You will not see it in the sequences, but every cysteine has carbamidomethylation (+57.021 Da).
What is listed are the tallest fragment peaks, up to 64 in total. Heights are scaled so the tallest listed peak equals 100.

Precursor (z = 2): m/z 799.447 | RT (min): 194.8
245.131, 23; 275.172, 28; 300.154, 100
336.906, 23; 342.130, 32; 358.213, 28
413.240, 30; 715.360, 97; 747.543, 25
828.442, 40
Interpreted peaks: y2 275.172, y6 715.360, y7 828.442, b3 300.154, b4 413.240, internal IM 245.131, internal PDE 342.130, internal LIM 358.213
Peptide call: ADLIMILLPDEVQK
Reliability: 90%
Modified residues: none | Explained intensity: 89% | Cleavages seen: 5 of 13 | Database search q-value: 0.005 | Stretches of unproven order: A1-L3, M5-L7, P9-V12, Q13-K14

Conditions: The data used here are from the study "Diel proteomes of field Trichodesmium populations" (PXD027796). Sample details: organism: Trichodesmium; material: colonies of mixed morphology; setting: open ocean surface, subtropical Atlantic; extract: SDS protein extract, tryptic digest. Proteolysis was carried out with trypsin. Which instrument? Q Exactive HF.